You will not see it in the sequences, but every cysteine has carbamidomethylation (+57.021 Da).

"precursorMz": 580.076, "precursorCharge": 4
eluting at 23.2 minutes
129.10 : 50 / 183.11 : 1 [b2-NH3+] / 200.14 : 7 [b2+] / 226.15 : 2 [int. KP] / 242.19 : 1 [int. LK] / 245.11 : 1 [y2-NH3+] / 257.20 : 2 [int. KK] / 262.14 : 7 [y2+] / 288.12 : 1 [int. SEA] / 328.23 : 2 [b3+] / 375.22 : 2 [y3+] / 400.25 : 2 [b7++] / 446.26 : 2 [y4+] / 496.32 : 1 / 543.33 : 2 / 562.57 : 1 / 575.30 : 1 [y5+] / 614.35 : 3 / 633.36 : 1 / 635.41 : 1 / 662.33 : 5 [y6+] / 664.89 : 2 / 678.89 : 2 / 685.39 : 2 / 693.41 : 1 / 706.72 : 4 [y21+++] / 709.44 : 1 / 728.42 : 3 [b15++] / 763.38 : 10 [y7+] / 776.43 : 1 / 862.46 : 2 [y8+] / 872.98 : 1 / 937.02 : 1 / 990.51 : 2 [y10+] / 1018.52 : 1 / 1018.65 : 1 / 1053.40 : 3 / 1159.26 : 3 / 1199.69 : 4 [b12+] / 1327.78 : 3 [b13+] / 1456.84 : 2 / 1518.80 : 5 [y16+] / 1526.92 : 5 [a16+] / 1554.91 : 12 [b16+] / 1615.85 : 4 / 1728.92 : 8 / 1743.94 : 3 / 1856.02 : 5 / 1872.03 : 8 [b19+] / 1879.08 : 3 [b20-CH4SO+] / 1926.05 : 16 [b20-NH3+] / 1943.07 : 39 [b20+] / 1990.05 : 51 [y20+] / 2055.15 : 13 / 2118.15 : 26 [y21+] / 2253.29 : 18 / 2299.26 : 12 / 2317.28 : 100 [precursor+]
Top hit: AKKPVM(ox)KGAKSGKGAVTSEALKD [confident, 98%]
Bond coverage: 12 of 22
Precursor neutral mass: 2316.275 Da

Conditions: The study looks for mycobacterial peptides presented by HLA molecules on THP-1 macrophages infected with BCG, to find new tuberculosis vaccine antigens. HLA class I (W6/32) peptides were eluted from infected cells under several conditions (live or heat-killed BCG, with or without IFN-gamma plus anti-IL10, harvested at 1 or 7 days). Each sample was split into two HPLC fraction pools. These peptides were analyzed without prior protease digestion. The mass spectrometer was Orbitrap Fusion Lumos.